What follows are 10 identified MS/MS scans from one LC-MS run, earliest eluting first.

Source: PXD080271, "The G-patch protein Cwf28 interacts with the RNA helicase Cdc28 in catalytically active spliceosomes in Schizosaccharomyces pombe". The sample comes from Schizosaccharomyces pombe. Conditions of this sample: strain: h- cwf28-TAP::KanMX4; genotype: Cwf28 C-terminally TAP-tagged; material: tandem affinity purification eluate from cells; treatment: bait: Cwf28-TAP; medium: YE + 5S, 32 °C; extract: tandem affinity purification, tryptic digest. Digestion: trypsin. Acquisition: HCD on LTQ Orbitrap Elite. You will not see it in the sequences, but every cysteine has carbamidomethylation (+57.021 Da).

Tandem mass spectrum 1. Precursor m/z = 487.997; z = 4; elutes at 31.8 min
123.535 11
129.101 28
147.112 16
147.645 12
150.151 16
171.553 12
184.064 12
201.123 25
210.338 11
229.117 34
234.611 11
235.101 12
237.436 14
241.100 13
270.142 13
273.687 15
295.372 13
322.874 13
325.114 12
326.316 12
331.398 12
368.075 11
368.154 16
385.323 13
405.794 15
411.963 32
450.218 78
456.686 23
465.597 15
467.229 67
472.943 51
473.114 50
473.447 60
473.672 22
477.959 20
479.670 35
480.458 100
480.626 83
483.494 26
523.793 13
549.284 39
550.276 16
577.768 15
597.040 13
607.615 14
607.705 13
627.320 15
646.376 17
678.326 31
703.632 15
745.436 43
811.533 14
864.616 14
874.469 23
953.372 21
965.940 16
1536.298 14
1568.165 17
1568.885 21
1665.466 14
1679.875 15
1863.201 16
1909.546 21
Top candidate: KEEAEKPVTSATEVSSEK (good, 90%)
From protein: Ataxin-2 homolog (ath1, Q9USW1); Precursor neutral mass: 1947.959 Da
Peak labels:
123.535 11 ?
129.101 28 y1-H2O
147.112 16 y1
147.645 12 ?
150.151 16 ?
171.553 12 ?
184.064 12 ?
201.123 25 ?
210.338 11 ?
229.117 34 ?
234.611 11 ?
235.101 12 ?
237.436 14 ?
241.100 13 ?
270.142 13 ?
273.687 15 ?
295.372 13 ?
322.874 13 ?
325.114 12 ?
326.316 12 ?
331.398 12 ?
368.075 11 ?
368.154 16 ?
385.323 13 ?
405.794 15 ?
411.963 32 ?
450.218 78 y4
456.686 23 ?
465.597 15 ?
467.229 67 ?
472.943 51 ?
473.114 50 ?
473.447 60 ?
473.672 22 ?
477.959 20 ?
479.670 35 ?
480.458 100 ?
480.626 83 ?
483.494 26 p-H2O(4+)
523.793 13 ?
549.284 39 y5
550.276 16 b10(2+)
577.768 15 ?
597.040 13 ?
607.615 14 y17(3+)
607.705 13 ?
627.320 15 b12-H2O(2+)
646.376 17 ?
678.326 31 y6
703.632 15 ?
745.436 43 ?
811.533 14 ?
864.616 14 ?
874.469 23 ?
953.372 21 ?
965.940 16 ?
1536.298 14 ?
1568.165 17 ?
1568.885 21 ?
1665.466 14 ?
1679.875 15 ?
1863.201 16 ?
1909.546 21 ?

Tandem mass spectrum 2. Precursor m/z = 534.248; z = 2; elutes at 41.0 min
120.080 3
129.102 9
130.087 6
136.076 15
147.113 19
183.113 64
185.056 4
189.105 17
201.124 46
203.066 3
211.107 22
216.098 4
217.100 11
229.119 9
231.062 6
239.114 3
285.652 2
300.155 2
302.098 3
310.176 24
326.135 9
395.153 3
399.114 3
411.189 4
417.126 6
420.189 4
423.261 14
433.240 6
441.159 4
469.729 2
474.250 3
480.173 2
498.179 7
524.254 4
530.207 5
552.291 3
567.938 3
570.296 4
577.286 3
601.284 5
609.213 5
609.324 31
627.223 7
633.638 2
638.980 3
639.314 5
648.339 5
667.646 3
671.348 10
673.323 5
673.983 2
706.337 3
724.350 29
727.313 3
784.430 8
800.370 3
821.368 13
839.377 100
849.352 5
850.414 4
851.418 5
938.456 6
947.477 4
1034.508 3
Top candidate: EVDDGELYK (firm, 99%)
From protein: Pre-mRNA-splicing factor cwf22 (cwf22, Q9P6R9); Precursor neutral mass: 1066.481 Da
Peak labels:
120.080 3 ?
129.102 9 y1-H2O
130.087 6 y1-NH3
136.076 15 Imm-Y
147.113 19 y1
183.113 64 ?
185.056 4 ?
189.105 17 ?
201.124 46 a2
203.066 3 internal-DD-CO
211.107 22 b2-H2O
216.098 4 ?
217.100 11 ?
229.119 9 b2
231.062 6 internal-DD
239.114 3 ?
285.652 2 ?
300.155 2 internal-GEL
302.098 3 internal-DGE
310.176 24 y2
326.135 9 b3-H2O
395.153 3 ?
399.114 3 ?
411.189 4 y7-H2O(2+)
417.126 6 internal-DDGE
420.189 4 y7(2+)
423.261 14 y3
433.240 6 ?
441.159 4 b4-H2O
469.729 2 y8(2+)
474.250 3 ?
480.173 2 ?
498.179 7 b5-H2O
524.254 4 ?
530.207 5 ?
552.291 3 ?
567.938 3 ?
570.296 4 ?
577.286 3 ?
601.284 5 ?
609.213 5 ?
609.324 31 y5
627.223 7 b6-H2O
633.638 2 ?
638.980 3 ?
639.314 5 ?
648.339 5 ?
667.646 3 ?
671.348 10 ?
673.323 5 ?
673.983 2 ?
706.337 3 y6-H2O
724.350 29 y6
727.313 3 ?
784.430 8 ?
800.370 3 ?
821.368 13 y7-H2O
839.377 100 y7
849.352 5 ?
850.414 4 ?
851.418 5 ?
938.456 6 y8
947.477 4 ?
1034.508 3 ?

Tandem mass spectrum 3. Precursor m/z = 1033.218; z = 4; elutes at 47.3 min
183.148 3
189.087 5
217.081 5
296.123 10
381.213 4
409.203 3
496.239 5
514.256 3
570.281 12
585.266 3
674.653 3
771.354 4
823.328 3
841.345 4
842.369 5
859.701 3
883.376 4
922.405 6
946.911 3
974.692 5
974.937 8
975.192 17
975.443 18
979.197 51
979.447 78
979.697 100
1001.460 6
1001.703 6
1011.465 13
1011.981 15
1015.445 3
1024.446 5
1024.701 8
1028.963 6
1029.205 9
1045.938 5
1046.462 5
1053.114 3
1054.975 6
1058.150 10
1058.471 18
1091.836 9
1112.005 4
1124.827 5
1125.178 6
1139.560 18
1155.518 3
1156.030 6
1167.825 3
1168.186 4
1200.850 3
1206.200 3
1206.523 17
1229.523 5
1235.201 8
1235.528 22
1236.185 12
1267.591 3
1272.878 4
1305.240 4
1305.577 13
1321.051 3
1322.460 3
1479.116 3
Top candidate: ESPLSDETVSETSKNDTSNSPTNENQAQPSIAWSEGHR (good, 90%)
From protein: WW domain-containing protein C2F3.14c (SPAC2F3.14c, O14097); Precursor neutral mass: 4128.843 Da
Peak labels:
183.148 3 ?
189.087 5 a2
217.081 5 b2
296.123 10 b3-H2O
381.213 4 ?
409.203 3 b4-H2O
496.239 5 b5-H2O
514.256 3 b5
570.281 12 y10(2+)
585.266 3 y5
674.653 3 y18(3+)
771.354 4 y6
823.328 3 ?
841.345 4 b8-H2O
842.369 5 ?
859.701 3 ?
883.376 4 ?
922.405 6 ?
946.911 3 ?
974.692 5 ?
974.937 8 ?
975.192 17 ?
975.443 18 ?
979.197 51 y36(4+)
979.447 78 y36(4+) isotope
979.697 100 y36(4+) 2nd isotope
1001.460 6 ?
1001.703 6 ?
1011.465 13 y18(2+)
1011.981 15 ?
1015.445 3 ?
1024.446 5 ?
1024.701 8 ?
1028.963 6 p-NH3(4+)
1029.205 9 p-NH3(4+) isotope
1045.938 5 b20-H2O(2+)
1046.462 5 b20-NH3(2+)
1053.114 3 ?
1054.975 6 b20(2+)
1058.150 10 y29(3+)
1058.471 18 ?
1091.836 9 ?
1112.005 4 y20(2+)
1124.827 5 y31(3+)
1125.178 6 ?
1139.560 18 y10
1155.518 3 y21(2+)
1156.030 6 ?
1167.825 3 ?
1168.186 4 ?
1200.850 3 ?
1206.200 3 y33(3+)
1206.523 17 ?
1229.523 5 ?
1235.201 8 y34(3+)
1235.528 22 y34(3+) isotope
1236.185 12 ?
1267.591 3 ?
1272.878 4 ?
1305.240 4 y36(3+)
1305.577 13 y36(3+) isotope
1321.051 3 ?
1322.460 3 ?
1479.116 3 ?

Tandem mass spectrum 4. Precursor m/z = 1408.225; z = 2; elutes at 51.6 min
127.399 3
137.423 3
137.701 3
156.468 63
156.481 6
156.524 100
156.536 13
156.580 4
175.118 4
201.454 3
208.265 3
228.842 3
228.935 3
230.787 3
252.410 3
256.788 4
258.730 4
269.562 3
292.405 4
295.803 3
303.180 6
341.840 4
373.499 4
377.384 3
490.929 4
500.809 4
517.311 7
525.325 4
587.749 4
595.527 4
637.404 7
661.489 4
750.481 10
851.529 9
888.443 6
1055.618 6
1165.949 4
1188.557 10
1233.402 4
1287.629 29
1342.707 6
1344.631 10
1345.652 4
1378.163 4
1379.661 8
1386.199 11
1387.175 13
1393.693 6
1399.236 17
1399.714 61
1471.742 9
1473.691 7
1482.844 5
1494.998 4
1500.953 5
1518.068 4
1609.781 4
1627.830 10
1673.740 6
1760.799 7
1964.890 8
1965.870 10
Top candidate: LKGPQLITGFSAEEGVHYQNETIQR (good, 90%)
From protein: Pre-mRNA-splicing factor cwf28 (cwf28, O43031); Precursor neutral mass: 2814.435 Da
Peak labels:
127.399 3 ?
137.423 3 ?
137.701 3 ?
156.468 63 ?
156.481 6 ?
156.524 100 ?
156.536 13 ?
156.580 4 ?
175.118 4 y1
201.454 3 ?
208.265 3 ?
228.842 3 ?
228.935 3 ?
230.787 3 ?
252.410 3 ?
256.788 4 ?
258.730 4 ?
269.562 3 ?
292.405 4 ?
295.803 3 ?
303.180 6 y2
341.840 4 ?
373.499 4 ?
377.384 3 ?
490.929 4 ?
500.809 4 ?
517.311 7 y4
525.325 4 ?
587.749 4 ?
595.527 4 ?
637.404 7 b6
661.489 4 ?
750.481 10 b7
851.529 9 b8
888.443 6 y7
1055.618 6 b10
1165.949 4 ?
1188.557 10 y9
1233.402 4 ?
1287.629 29 y10
1342.707 6 b13
1344.631 10 y11
1345.652 4 ?
1378.163 4 ?
1379.661 8 ?
1386.199 11 ?
1387.175 13 ?
1393.693 6 ?
1399.236 17 ?
1399.714 61 p-NH3(2+)
1471.742 9 b14
1473.691 7 y12
1482.844 5 ?
1494.998 4 ?
1500.953 5 ?
1518.068 4 ?
1609.781 4 ?
1627.830 10 b16
1673.740 6 ?
1760.799 7 y15
1964.890 8 y17
1965.870 10 ?

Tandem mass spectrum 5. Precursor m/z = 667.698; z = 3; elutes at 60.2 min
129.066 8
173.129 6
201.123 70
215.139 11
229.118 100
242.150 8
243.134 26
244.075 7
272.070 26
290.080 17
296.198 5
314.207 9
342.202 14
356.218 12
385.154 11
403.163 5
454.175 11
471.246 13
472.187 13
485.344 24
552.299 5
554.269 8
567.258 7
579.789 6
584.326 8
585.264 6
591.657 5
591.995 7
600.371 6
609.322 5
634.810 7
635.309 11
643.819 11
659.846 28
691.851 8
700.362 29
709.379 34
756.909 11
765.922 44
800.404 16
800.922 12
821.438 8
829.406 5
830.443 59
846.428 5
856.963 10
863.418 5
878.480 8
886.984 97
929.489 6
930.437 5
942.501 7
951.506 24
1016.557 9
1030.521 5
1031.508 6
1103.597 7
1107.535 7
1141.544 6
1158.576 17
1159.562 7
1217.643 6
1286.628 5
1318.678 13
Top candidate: VEIELVTNSSESLDPIKK (firm, 99%)
From protein: Pre-mRNA-splicing factor ATP-dependent RNA helicase-like protein cdc28 (cdc28, Q10752); Precursor neutral mass: 2000.072 Da
Peak labels:
129.066 8 ?
173.129 6 ?
201.123 70 a2
215.139 11 internal-EI-CO
229.118 100 b2
242.150 8 ?
243.134 26 internal-EI
244.075 7 ?
272.070 26 ?
290.080 17 ?
296.198 5 ?
314.207 9 a3
342.202 14 b3
356.218 12 internal-IEL
385.154 11 ?
403.163 5 ?
454.175 11 ?
471.246 13 b4
472.187 13 ?
485.344 24 y4
552.299 5 y10(2+)
554.269 8 ?
567.258 7 ?
579.789 6 ?
584.326 8 b5
585.264 6 ?
591.657 5 y16(3+)
591.995 7 y16(3+) isotope
600.371 6 y5
609.322 5 y11(2+)
634.810 7 ?
635.309 11 ?
643.819 11 ?
659.846 28 y12(2+)
691.851 8 ?
700.362 29 ?
709.379 34 y13(2+)
756.909 11 y14-H2O(2+)
765.922 44 y14(2+)
800.404 16 ?
800.922 12 ?
821.438 8 y15-H2O(2+)
829.406 5 ?
830.443 59 y15(2+)
846.428 5 ?
856.963 10 ?
863.418 5 ?
878.480 8 y16-NH3(2+)
886.984 97 y16(2+)
929.489 6 ?
930.437 5 ?
942.501 7 y17-H2O(2+)
951.506 24 y17(2+)
1016.557 9 y9
1030.521 5 ?
1031.508 6 ?
1103.597 7 y10
1107.535 7 ?
1141.544 6 ?
1158.576 17 ?
1159.562 7 ?
1217.643 6 y11
1286.628 5 ?
1318.678 13 y12

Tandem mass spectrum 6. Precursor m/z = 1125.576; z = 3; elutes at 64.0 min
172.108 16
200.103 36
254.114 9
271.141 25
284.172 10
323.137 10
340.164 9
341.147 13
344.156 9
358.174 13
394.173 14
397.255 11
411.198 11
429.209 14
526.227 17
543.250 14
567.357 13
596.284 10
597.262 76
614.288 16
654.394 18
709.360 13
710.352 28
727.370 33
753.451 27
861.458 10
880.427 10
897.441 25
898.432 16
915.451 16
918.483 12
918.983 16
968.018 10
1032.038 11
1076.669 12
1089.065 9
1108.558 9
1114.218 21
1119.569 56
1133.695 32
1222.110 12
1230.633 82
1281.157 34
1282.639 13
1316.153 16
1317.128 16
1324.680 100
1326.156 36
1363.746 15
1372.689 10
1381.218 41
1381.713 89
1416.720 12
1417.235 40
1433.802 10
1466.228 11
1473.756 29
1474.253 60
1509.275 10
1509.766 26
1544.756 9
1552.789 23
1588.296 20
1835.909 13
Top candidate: QAASANAISTPWNQVNSNSANDGPLIVSAVLHK (firm, 99%)
From protein: Pre-mRNA-splicing factor prp12 (prp12, Q9UTT2); Precursor neutral mass: 3373.706 Da
Peak labels:
172.108 16 a2
200.103 36 b2
254.114 9 b3-NH3
271.141 25 b3
284.172 10 y2
323.137 10 ?
340.164 9 b4-H2O
341.147 13 b4-NH3
344.156 9 internal-ASAN
358.174 13 b4
394.173 14 ?
397.255 11 y3
411.198 11 b5-H2O
429.209 14 b5
526.227 17 b6-NH3
543.250 14 b6
567.357 13 y5
596.284 10 b7-H2O
597.262 76 b7-NH3
614.288 16 b7
654.394 18 y6
709.360 13 b8-H2O
710.352 28 b8-NH3
727.370 33 b8
753.451 27 y7
861.458 10 y17(2+)
880.427 10 ?
897.441 25 b10-H2O
898.432 16 b10-NH3
915.451 16 b10
918.483 12 y18(2+)
918.983 16 y18(2+) isotope
968.018 10 y19(2+)
1032.038 11 y20(2+)
1076.669 12 y10
1089.065 9 y21(2+)
1108.558 9 ?
1114.218 21 ?
1119.569 56 p-H2O(3+)
1133.695 32 y11
1222.110 12 y23-NH3(2+)
1230.633 82 y23(2+)
1281.157 34 y24(2+)
1282.639 13 ?
1316.153 16 y25-NH3(2+)
1317.128 16 ?
1324.680 100 y25(2+)
1326.156 36 ?
1363.746 15 ?
1372.689 10 y26-NH3(2+)
1381.218 41 y26(2+)
1381.713 89 y26(2+) isotope
1416.720 12 y27(2+)
1417.235 40 ?
1433.802 10 y14
1466.228 11 ?
1473.756 29 y28(2+)
1474.253 60 y28(2+) isotope
1509.275 10 y29(2+)
1509.766 26 y29(2+) isotope
1544.756 9 ?
1552.789 23 y30(2+)
1588.296 20 y31(2+)
1835.909 13 ?

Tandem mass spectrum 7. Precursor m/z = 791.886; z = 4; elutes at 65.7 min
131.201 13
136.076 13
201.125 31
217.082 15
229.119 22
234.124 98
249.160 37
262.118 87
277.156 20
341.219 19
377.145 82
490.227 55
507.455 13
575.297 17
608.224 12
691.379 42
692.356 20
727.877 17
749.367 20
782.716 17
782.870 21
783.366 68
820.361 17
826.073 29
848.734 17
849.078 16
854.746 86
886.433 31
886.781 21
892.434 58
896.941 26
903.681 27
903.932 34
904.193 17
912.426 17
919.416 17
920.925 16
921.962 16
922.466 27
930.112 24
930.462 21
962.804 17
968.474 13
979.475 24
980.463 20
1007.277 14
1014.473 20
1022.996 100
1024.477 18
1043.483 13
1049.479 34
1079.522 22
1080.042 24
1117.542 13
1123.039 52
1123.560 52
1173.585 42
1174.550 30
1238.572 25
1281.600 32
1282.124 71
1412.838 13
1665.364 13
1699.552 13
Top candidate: NFDIISETSLSDADLNEFNKHISVGWGR (good, 90%)
From protein: Elongator complex protein 1 (elp1, O59704); Precursor neutral mass: 3163.515 Da
Peak labels:
131.201 13 ?
136.076 13 ?
201.125 31 internal-IS
217.082 15 internal-SE
229.119 22 internal-DI
234.124 98 a2
249.160 37 ?
262.118 87 b2
277.156 20 ?
341.219 19 ?
377.145 82 b3
490.227 55 b4
507.455 13 ?
575.297 17 ?
608.224 12 ?
691.379 42 ?
692.356 20 ?
727.877 17 ?
749.367 20 ?
782.716 17 y21(3+)
782.870 21 ?
783.366 68 ?
820.361 17 ?
826.073 29 ?
848.734 17 ?
849.078 16 ?
854.746 86 y23(3+)
886.433 31 y15(2+)
886.781 21 ?
892.434 58 y24(3+)
896.941 26 ?
903.681 27 ?
903.932 34 ?
904.193 17 ?
912.426 17 ?
919.416 17 ?
920.925 16 ?
921.962 16 y16(2+)
922.466 27 y16(2+) isotope
930.112 24 ?
930.462 21 ?
962.804 17 ?
968.474 13 y26(3+)
979.475 24 y17(2+)
980.463 20 ?
1007.277 14 ?
1014.473 20 y18-NH3(2+)
1022.996 100 y18(2+)
1024.477 18 ?
1043.483 13 ?
1049.479 34 ?
1079.522 22 y19(2+)
1080.042 24 ?
1117.542 13 ?
1123.039 52 y20(2+)
1123.560 52 ?
1173.585 42 y21(2+)
1174.550 30 ?
1238.572 25 ?
1281.600 32 y23(2+)
1282.124 71 ?
1412.838 13 ?
1665.364 13 ?
1699.552 13 ?

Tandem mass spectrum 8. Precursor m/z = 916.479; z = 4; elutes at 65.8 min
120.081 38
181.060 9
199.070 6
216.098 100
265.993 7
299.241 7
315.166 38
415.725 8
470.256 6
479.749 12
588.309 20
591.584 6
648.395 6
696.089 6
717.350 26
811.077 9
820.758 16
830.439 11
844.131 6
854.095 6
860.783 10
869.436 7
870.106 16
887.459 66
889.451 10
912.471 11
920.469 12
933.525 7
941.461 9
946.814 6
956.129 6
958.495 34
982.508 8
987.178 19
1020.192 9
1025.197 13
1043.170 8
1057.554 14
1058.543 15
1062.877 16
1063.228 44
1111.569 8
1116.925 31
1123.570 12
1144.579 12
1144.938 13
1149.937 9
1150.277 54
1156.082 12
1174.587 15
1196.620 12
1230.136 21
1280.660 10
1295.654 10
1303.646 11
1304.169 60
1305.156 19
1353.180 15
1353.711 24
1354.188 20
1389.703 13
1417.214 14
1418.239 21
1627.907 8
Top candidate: SQVYNITVAQHITSLAVHPDGNLFVAGLENGELR (good, 90%)
From protein: Pre-mRNA-processing factor 19 (prp19, O14011); Precursor neutral mass: 3661.887 Da
Peak labels:
120.081 38 Imm-F
181.060 9 ?
199.070 6 b2-NH3
216.098 100 b2
265.993 7 ?
299.241 7 ?
315.166 38 b3
415.725 8 y7(2+)
470.256 6 ?
479.749 12 y9(2+)
588.309 20 y5
591.584 6 ?
648.395 6 ?
696.089 6 ?
717.350 26 y6
811.077 9 ?
820.758 16 ?
830.439 11 y7
844.131 6 ?
854.095 6 ?
860.783 10 ?
869.436 7 b24(3+)
870.106 16 ?
887.459 66 y8
889.451 10 ?
912.471 11 ?
920.469 12 ?
933.525 7 ?
941.461 9 y9-NH3
946.814 6 ?
956.129 6 ?
958.495 34 y9
982.508 8 ?
987.178 19 ?
1020.192 9 ?
1025.197 13 ?
1043.170 8 ?
1057.554 14 y10
1058.543 15 ?
1062.877 16 ?
1063.228 44 ?
1111.569 8 ?
1116.925 31 y31(3+)
1123.570 12 ?
1144.579 12 ?
1144.938 13 ?
1149.937 9 y32(3+)
1150.277 54 ?
1156.082 12 ?
1174.587 15 ?
1196.620 12 ?
1230.136 21 b23(2+)
1280.660 10 ?
1295.654 10 ?
1303.646 11 b24(2+)
1304.169 60 ?
1305.156 19 ?
1353.180 15 b25(2+)
1353.711 24 ?
1354.188 20 ?
1389.703 13 ?
1417.214 14 b27(2+)
1418.239 21 ?
1627.907 8 ?

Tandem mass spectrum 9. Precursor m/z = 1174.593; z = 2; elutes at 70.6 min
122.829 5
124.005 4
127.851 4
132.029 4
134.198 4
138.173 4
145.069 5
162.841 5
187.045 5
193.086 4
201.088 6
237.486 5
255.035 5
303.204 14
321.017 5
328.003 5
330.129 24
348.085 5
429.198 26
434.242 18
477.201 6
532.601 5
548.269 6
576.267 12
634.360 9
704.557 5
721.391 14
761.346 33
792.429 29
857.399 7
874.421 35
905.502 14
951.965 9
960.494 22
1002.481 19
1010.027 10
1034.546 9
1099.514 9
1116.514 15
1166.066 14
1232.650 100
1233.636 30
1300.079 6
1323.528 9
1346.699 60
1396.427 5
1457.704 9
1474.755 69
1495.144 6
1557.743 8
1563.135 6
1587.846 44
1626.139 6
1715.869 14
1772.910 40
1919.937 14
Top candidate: AEEVFGQIQNPTEIASSIMGVK (firm, 99%)
From protein: U2 small nuclear ribonucleoprotein A' (lea1, Q9USX8); Precursor neutral mass: 2347.171 Da
Peak labels:
122.829 5 ?
124.005 4 ?
127.851 4 ?
132.029 4 ?
134.198 4 ?
138.173 4 ?
145.069 5 ?
162.841 5 ?
187.045 5 ?
193.086 4 ?
201.088 6 b2
237.486 5 ?
255.035 5 ?
303.204 14 y3
321.017 5 ?
328.003 5 ?
330.129 24 b3
348.085 5 ?
429.198 26 b4
434.242 18 y4
477.201 6 ?
532.601 5 ?
548.269 6 a5
576.267 12 b5
634.360 9 y6
704.557 5 ?
721.391 14 y7
761.346 33 b7
792.429 29 y8
857.399 7 b8-NH3
874.421 35 b8
905.502 14 y9
951.965 9 ?
960.494 22 y18(2+)
1002.481 19 b9
1010.027 10 y19(2+)
1034.546 9 y10
1099.514 9 b10-NH3
1116.514 15 b10
1166.066 14 p-NH3(2+)
1232.650 100 y12
1233.636 30 ?
1300.079 6 ?
1323.528 9 ?
1346.699 60 y13
1396.427 5 ?
1457.704 9 y14-NH3
1474.755 69 y14
1495.144 6 ?
1557.743 8 ?
1563.135 6 ?
1587.846 44 y15
1626.139 6 ?
1715.869 14 y16
1772.910 40 y17
1919.937 14 ?

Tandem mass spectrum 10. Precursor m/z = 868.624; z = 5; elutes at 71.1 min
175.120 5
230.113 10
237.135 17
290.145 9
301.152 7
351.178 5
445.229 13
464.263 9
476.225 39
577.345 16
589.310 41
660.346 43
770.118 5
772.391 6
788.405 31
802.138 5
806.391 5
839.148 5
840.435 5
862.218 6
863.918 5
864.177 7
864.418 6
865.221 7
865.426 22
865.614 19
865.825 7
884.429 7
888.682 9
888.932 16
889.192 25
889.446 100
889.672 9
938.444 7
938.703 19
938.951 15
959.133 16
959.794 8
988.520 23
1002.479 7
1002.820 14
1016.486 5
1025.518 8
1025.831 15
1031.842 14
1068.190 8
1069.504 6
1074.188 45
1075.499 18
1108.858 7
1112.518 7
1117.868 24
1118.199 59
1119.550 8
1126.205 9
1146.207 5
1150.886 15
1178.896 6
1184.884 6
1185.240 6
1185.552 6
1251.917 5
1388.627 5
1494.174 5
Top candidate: VHNLLGACVDTLSSEGHLIACIRPMEMSQMVTQALWDR (good, 90%)
From protein: Pre-mRNA-splicing factor brr2 (brr2, Q9UT24); Precursor neutral mass: 4338.084 Da
Peak labels:
175.120 5 y1
230.113 10 internal-TQ
237.135 17 b2
290.145 9 y2
301.152 7 internal-TQA
351.178 5 b3
445.229 13 y7(2+)
464.263 9 b4
476.225 39 y3
577.345 16 b5
589.310 41 y4
660.346 43 y5
770.118 5 ?
772.391 6 ?
788.405 31 y6
802.138 5 ?
806.391 5 ?
839.148 5 ?
840.435 5 ?
862.218 6 ?
863.918 5 ?
864.177 7 ?
864.418 6 ?
865.221 7 p-NH3(5+)
865.426 22 b8
865.614 19 ?
865.825 7 ?
884.429 7 ?
888.682 9 ?
888.932 16 ?
889.192 25 ?
889.446 100 y7
889.672 9 ?
938.444 7 ?
938.703 19 ?
938.951 15 ?
959.133 16 ?
959.794 8 ?
988.520 23 y8
1002.479 7 b27(3+)
1002.820 14 b27(3+) isotope
1016.486 5 ?
1025.518 8 ?
1025.831 15 ?
1031.842 14 ?
1068.190 8 ?
1069.504 6 ?
1074.188 45 b29(3+)
1075.499 18 ?
1108.858 7 ?
1112.518 7 ?
1117.868 24 b30(3+)
1118.199 59 b30(3+) isotope
1119.550 8 y9
1126.205 9 ?
1146.207 5 ?
1150.886 15 b31(3+)
1178.896 6 ?
1184.884 6 ?
1185.240 6 ?
1185.552 6 ?
1251.917 5 ?
1388.627 5 ?
1494.174 5 ?